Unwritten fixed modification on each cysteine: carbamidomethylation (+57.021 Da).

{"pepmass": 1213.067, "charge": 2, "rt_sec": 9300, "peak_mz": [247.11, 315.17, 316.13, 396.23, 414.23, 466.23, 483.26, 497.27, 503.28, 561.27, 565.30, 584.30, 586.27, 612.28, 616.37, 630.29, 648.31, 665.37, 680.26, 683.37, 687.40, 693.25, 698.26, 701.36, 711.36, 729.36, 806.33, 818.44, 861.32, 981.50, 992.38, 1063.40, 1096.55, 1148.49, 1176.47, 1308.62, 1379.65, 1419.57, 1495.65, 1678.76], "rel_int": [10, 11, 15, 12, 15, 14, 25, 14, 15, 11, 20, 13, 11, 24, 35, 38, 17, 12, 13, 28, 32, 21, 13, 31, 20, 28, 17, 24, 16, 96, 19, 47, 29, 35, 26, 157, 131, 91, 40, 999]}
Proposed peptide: GTGVVM[Oxidation]SVPSDAPDDYMALQDIK
Certainty: confident, 99%
PTMs: oxidation on M6 | Monoisotopic mass: 2424.1189 Da | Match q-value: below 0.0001 | Precursor neutral mass: 2424.119 Da | Order not fixed by the main ion series: G1-V4, P9-D11, P13-D14, Q20-K23
Ion assignments: 503.28 y4, 616.37 y5, 687.40 y6, 818.44 y7, 981.50 y8, 1096.55 y9, 1308.62 y11, 1379.65 y12, 1678.76 y15, 315.17 b4, 414.23 b5, 561.27 b6, 648.31 b7, 396.23 b5-H2O, 630.29 b7-H2O, 729.36 b8-H2O, 247.11 internal VM[Oxidation], 693.25 internal PDDYMA

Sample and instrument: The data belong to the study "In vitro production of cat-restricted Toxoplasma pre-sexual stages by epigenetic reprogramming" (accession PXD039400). Organisms in this study: Homo sapiens and Toxoplasma gondii RH. The sample: strain: RH AP2XII-1 mAID / AP2XI-2 mAID; material: infected human foreskin fibroblast cells; genotype: AP2XII-1 and AP2XI-2 conditional double knockdown (auxin-inducible degron); treatment: indole-3-acetic acid (AP2 depletion); time: 48 h; medium: DMEM with 10% fetal bovine serum. Digestion was done with trypsin. Data were collected on Q Exactive HF.